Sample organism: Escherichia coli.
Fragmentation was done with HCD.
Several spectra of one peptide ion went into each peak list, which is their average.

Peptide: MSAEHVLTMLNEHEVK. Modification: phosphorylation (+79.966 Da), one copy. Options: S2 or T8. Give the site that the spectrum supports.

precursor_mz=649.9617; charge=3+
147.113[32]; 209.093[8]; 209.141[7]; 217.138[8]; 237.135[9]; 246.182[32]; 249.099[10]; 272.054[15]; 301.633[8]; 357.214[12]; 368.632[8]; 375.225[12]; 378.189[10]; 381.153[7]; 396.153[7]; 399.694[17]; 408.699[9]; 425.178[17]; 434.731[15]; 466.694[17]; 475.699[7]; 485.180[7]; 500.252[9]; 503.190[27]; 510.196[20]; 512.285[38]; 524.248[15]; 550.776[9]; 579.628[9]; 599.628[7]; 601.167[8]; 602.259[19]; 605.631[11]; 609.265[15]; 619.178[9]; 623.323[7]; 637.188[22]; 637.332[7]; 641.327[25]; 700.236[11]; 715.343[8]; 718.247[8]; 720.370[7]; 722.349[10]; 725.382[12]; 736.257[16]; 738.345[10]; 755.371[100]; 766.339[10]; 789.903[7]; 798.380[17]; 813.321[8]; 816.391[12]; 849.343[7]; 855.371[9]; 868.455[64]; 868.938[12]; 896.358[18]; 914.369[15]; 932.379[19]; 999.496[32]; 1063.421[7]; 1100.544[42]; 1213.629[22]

So it is S2: MS[Phospho]AEHVLTMLNEHEVK. y12++ at 725.382, y9+ at 1100.544 and y10+ at 1213.629 can be explained by S2 but not by T8.

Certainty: very strong, 99%
Fragment assignments: 147.113: y1+ | 209.141: internal HV-CO | 237.135: internal HV | 246.182: y2+ | 357.214: y3-H2O+ | 375.225: y3+ | 378.189: y6++ | 381.153: internal NEH | 396.153: internal EHE | 434.731: y7++ | 500.252: y8++ | 510.196: internal NEHE | 512.285: y4+ | 550.776: y9++ | 623.323: y5-H2O+ | 641.327: y5+ | 725.382: y12++ | 738.345: y6-NH3+ | 755.371: y6+ | 789.903: y13++ | 868.455: y7+ | 999.496: y8+ | 1100.544: y9+ | 1213.629: y10+